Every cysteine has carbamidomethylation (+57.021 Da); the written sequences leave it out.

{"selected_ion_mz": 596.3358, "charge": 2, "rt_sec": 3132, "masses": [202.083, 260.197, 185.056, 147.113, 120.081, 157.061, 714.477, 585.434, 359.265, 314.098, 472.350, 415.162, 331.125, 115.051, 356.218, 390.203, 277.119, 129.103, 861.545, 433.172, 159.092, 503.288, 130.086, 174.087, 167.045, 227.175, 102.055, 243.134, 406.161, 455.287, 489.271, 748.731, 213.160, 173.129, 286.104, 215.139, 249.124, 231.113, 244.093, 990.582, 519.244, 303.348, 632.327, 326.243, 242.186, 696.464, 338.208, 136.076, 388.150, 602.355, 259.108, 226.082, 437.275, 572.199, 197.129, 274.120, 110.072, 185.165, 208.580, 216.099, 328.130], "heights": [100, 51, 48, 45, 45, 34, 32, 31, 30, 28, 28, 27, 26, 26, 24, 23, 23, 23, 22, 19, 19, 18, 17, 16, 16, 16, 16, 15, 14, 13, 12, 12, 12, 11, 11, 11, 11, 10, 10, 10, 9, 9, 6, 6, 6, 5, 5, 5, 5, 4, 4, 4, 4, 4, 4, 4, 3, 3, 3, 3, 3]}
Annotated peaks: 147.113 is y1 +K | 260.197 is y2 +L | 359.265 is y3 +V | 472.350 is y4 +L | 585.434 is y5 +I | 714.477 is y6 +E | 861.545 is y7 +F | 990.582 is y8 +E | 202.083 is b2 +SN | 331.125 is b3 +E | 129.103 is y1-H2O | 130.086 is y1-NH3 | 242.186 is y2-H2O | 696.464 is y6-H2O | 185.056 is b2-NH3 | 314.098 is b3-NH3 | 174.087 is a2 | 185.165 is int. LV-CO | 213.160 is int. LV | 215.139 is int. EI-CO | 216.099 is int. NE-CO | 226.082 is int. NE-H2O | 227.175 is int. IL | 243.134 is int. EI | 244.093 is int. NE | 249.124 is int. EF-CO | 259.108 is int. EF-H2O | 277.119 is int. EF | 326.243 is int. ILV | 338.208 is int. EIL-H2O | 356.218 is int. EIL | 388.150 is int. EFE-H2O | 390.203 is int. FEI | 406.161 is int. EFE | 455.287 is int. EILV | 503.288 is int. FEIL | 519.244 is int. EFEI | 102.055 is imm. E | 120.081 is imm. F
Peptide: SNEFEILVLK (secure, 99%)
PTMs: none
Formula: C55H90N12O17
Mass error: +2.0 ppm
Share of listed intensity explained: 77%
Precursor neutral mass: 1190.657 Da

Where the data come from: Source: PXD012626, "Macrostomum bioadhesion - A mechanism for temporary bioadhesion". Sample species: Macrostomum lignano. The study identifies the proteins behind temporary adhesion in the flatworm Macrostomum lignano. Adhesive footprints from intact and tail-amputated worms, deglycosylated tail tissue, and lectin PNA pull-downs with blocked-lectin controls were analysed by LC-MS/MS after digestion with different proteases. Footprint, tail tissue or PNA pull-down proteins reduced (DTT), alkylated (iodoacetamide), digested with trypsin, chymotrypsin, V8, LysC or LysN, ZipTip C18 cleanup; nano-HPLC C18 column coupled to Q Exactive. Recorded for this sample: strain: DV1; material: tail tissue; extract: deglycosylated. Digestion was done with trypsin. Acquisition details: instrument Q Exactive, fragmentation HCD.